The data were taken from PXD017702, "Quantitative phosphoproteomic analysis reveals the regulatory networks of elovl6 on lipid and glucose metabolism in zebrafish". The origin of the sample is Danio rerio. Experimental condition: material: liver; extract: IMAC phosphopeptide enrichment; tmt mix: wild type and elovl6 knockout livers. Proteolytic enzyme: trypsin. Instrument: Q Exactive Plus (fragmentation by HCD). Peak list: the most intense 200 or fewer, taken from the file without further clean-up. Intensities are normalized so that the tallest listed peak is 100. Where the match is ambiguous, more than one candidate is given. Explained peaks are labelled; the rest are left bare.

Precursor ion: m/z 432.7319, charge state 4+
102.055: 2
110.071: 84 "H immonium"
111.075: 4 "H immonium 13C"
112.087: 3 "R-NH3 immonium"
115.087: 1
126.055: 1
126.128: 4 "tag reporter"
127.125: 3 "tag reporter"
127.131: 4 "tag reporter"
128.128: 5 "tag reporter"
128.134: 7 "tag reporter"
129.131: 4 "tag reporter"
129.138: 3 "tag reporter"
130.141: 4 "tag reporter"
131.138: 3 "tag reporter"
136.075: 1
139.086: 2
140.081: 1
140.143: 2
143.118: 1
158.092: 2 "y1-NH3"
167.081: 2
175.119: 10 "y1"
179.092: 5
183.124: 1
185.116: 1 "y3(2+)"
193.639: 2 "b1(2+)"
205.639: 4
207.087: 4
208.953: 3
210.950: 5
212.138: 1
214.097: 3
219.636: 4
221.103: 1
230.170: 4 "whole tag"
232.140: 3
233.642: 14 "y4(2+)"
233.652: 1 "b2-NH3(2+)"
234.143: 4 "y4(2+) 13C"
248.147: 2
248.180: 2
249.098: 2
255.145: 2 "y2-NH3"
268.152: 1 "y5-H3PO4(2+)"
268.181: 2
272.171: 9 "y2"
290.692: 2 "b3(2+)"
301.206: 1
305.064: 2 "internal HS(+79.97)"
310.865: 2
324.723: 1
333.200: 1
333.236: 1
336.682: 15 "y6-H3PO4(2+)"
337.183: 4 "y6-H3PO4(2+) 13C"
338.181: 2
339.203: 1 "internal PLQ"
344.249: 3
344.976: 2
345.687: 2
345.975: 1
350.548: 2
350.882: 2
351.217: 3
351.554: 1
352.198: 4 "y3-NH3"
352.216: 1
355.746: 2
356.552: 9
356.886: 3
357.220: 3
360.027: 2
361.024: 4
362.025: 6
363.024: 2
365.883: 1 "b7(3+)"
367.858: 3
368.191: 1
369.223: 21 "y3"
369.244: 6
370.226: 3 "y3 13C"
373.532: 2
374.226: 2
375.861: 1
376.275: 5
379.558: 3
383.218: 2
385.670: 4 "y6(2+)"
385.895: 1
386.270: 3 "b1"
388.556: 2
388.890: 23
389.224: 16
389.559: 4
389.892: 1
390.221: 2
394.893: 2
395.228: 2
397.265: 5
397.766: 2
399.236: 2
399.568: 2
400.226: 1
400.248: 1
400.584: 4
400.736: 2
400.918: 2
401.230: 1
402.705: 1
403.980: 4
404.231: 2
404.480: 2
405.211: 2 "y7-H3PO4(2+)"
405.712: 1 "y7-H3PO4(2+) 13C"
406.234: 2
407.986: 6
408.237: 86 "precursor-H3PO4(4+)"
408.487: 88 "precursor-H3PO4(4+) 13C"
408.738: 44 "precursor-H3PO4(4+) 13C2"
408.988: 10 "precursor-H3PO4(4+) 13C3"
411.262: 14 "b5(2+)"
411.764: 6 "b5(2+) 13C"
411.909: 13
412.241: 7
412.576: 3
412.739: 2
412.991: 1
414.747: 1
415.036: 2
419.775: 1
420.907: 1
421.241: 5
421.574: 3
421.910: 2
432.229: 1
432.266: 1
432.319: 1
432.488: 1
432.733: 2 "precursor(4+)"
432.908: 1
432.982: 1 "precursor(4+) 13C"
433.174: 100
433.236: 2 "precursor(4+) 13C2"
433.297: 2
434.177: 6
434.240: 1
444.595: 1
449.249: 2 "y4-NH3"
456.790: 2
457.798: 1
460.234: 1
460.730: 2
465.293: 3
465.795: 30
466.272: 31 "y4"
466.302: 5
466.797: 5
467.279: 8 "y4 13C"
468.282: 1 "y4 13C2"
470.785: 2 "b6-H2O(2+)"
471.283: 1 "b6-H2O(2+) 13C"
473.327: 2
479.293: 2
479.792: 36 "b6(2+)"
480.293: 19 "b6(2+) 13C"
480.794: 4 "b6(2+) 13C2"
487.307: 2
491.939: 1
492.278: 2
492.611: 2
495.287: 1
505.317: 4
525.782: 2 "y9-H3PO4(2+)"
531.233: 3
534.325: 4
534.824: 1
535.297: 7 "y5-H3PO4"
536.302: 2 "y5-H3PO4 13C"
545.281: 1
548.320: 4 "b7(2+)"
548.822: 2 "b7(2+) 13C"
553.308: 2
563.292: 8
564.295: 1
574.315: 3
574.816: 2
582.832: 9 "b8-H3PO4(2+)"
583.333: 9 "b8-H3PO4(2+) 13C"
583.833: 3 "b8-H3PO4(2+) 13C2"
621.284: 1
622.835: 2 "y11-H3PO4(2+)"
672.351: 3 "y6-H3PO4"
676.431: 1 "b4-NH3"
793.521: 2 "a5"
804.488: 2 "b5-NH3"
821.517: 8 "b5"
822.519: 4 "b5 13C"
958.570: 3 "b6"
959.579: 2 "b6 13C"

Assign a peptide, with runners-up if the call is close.
(+229.16)-RPPLQHHS(+79.97)PPPR, 99%

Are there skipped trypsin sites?
None were missed.

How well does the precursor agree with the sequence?
Referenced to the computed m/z of 432.7319, the error is +0.1 ppm.

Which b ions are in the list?
b1, b3, b5, b6 and b7.

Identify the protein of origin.
Serine/arginine-rich splicing factor 9 (srsf9, F1QVC6), residues 231 to 242.